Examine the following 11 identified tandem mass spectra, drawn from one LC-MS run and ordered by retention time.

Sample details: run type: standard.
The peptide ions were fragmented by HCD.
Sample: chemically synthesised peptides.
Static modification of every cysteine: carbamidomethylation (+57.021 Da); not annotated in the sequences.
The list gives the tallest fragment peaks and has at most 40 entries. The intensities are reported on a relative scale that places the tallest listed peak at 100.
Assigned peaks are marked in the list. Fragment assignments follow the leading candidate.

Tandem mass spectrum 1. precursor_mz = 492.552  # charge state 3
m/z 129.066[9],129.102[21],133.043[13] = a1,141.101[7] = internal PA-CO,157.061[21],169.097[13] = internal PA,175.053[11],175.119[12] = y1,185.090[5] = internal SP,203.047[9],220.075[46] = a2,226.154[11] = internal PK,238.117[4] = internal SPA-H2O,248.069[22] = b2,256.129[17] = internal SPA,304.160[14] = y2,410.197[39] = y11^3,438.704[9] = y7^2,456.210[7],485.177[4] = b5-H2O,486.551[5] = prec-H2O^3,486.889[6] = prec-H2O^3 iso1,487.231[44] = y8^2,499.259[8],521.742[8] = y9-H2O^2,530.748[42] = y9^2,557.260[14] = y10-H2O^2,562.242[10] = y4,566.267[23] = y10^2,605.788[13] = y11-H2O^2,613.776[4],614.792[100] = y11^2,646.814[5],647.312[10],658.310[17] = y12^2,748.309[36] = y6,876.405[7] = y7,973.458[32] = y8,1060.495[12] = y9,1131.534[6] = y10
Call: CSPASPKGEEEER, 0.99

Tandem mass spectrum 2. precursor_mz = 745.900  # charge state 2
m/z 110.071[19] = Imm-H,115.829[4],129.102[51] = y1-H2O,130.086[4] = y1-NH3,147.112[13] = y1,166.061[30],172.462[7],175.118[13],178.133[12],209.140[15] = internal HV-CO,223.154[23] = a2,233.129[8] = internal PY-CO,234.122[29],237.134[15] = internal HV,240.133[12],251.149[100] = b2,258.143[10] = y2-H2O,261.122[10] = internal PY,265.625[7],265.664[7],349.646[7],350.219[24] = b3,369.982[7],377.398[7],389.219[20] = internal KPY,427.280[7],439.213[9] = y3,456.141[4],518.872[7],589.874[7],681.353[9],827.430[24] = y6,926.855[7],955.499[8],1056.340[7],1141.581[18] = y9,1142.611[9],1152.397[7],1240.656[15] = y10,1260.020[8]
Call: LHVGEKPYKYEK, 0.90

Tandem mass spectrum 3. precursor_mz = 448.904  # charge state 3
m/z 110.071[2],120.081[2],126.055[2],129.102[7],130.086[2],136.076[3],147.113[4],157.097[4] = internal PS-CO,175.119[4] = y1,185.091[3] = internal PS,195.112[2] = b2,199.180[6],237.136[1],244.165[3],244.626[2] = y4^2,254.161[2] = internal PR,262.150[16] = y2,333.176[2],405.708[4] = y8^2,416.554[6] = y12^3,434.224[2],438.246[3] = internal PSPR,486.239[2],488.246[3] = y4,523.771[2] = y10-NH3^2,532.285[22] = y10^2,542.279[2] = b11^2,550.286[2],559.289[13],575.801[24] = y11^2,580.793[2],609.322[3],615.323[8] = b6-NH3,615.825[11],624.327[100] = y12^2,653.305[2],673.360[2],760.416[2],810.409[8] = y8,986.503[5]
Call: PPSPRPPGAPESR, 0.99

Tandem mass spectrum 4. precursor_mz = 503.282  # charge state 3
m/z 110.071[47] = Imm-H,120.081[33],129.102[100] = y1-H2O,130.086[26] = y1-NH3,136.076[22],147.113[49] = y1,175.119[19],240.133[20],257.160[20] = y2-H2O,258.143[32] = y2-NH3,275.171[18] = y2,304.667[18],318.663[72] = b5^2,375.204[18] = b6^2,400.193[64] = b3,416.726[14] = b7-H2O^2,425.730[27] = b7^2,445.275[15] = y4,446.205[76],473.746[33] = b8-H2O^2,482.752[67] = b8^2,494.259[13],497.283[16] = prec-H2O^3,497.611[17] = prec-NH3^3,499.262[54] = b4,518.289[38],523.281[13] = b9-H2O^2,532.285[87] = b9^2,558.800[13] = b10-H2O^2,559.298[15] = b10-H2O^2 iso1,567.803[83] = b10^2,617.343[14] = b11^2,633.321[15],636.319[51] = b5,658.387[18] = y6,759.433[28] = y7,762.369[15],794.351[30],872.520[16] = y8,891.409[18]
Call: RQDVHLTNVAVQK, 0.99

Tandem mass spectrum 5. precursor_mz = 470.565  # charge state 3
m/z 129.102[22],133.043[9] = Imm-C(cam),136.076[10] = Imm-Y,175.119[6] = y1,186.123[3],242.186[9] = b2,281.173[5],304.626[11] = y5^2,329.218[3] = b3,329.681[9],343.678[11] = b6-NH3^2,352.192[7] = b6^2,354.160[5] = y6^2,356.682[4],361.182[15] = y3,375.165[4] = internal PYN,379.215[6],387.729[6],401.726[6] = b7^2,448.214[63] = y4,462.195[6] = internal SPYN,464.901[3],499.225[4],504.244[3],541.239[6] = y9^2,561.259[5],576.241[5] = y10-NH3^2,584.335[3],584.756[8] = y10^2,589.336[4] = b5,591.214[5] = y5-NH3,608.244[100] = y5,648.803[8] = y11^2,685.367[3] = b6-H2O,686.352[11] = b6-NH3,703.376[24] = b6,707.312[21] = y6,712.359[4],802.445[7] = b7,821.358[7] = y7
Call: LKSPYNVCSGER, 0.99

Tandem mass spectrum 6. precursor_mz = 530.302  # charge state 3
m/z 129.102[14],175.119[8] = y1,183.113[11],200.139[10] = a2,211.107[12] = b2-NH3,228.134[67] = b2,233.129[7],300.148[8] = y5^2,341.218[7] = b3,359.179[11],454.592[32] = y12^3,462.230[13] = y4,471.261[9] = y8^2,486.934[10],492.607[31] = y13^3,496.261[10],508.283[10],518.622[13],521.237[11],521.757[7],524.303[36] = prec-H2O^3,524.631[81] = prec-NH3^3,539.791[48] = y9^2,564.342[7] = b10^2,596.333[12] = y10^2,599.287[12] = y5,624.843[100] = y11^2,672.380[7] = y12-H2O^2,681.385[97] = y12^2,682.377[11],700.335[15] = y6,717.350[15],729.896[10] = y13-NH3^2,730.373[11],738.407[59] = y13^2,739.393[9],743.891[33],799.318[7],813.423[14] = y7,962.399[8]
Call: LNLGIHKITHTGER, 0.99

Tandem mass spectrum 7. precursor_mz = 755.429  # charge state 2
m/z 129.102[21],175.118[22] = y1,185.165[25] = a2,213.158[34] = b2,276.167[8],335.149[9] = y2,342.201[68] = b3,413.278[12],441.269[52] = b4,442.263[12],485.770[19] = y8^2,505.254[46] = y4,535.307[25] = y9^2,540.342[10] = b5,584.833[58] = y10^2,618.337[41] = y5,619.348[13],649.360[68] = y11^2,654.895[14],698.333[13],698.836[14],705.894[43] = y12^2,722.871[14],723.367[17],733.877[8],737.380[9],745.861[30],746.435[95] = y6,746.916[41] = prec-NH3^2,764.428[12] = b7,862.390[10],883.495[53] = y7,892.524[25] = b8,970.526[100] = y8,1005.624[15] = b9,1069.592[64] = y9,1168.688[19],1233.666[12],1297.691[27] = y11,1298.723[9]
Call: VLEVVSHKIGLCR, 0.99

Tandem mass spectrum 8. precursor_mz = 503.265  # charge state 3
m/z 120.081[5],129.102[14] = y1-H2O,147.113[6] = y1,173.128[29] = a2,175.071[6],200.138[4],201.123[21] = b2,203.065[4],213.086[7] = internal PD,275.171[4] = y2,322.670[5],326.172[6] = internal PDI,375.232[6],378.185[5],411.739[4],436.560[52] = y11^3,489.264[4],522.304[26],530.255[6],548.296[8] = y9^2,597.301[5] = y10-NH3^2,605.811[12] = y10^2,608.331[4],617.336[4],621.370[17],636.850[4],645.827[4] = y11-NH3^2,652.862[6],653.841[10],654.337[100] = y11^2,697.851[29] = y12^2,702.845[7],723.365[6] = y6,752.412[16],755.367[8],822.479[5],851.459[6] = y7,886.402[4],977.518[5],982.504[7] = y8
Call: LSPDIMKDAYVQK, 0.99

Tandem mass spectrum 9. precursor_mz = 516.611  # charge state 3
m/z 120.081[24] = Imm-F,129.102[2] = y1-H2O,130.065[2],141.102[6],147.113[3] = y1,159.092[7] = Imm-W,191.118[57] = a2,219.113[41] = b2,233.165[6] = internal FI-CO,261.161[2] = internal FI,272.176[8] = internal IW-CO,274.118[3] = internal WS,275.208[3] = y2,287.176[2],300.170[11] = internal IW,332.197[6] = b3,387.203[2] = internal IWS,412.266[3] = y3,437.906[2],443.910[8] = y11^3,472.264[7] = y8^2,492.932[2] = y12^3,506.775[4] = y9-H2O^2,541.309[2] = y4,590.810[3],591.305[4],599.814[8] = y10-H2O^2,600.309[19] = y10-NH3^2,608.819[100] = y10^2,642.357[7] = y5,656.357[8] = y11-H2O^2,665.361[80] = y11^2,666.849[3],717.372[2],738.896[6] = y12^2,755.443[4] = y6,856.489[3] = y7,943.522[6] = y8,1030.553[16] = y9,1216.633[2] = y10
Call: AFIWSSTLTEHKK, 0.99

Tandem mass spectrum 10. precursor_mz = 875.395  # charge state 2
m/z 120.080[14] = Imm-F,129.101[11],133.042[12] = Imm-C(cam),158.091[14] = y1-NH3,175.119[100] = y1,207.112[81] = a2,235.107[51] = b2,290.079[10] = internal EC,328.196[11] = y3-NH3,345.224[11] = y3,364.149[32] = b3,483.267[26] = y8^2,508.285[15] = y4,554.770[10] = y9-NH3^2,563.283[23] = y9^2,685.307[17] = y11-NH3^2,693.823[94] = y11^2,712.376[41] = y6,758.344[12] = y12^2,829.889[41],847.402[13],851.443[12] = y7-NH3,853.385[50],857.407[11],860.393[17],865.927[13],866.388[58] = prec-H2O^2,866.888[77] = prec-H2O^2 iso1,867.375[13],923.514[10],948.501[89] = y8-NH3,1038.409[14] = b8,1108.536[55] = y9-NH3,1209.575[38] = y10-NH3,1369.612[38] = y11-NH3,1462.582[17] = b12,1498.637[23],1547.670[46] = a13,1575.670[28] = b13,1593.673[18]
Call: SFECTCPRGFYGLR, 0.99

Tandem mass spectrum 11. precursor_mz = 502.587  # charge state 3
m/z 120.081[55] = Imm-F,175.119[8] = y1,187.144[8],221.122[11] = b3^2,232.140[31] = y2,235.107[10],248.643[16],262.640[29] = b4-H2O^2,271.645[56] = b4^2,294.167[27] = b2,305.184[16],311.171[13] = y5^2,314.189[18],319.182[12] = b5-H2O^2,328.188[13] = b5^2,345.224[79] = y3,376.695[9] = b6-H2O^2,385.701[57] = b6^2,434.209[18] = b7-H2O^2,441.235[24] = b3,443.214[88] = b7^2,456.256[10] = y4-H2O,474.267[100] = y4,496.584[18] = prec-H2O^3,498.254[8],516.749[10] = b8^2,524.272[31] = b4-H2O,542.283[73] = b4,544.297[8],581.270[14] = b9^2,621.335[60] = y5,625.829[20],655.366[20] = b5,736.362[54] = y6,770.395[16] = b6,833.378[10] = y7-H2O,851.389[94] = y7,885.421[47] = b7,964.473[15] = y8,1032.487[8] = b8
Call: RHFTIDDFEIGR, 0.99